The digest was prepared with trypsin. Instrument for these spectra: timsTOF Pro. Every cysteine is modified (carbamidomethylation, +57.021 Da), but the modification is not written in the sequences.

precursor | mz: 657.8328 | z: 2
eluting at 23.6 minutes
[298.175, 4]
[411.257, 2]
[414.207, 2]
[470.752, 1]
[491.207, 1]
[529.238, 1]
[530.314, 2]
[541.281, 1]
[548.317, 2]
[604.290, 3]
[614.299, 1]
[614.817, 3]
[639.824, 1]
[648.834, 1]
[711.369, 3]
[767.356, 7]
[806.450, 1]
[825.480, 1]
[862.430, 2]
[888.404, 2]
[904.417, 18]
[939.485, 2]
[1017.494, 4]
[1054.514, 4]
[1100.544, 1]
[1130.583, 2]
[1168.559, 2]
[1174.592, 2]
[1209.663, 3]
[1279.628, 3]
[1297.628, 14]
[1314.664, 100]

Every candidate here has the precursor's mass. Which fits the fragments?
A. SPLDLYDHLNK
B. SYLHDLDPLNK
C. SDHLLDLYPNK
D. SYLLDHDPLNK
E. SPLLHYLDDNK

It's E: SPLLHYLDDNK. A count of matched b and y ions gives 5 for A, 2 for B, 2 for C, 2 for D and 12 for E.

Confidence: 99%
Fragment annotation: 298.175 (b3), 411.257 (b4), 491.207 (y4), 529.238 (int HYLD), 548.317 (b5), 604.290 (y5), 648.834 (p-H2O^2+), 767.356 (y6), 806.450 (b7-H2O), 904.417 (y7), 939.485 (b8), 1017.494 (y8), 1054.514 (b9), 1130.583 (y9), 1168.559 (b10), 1314.664 (p)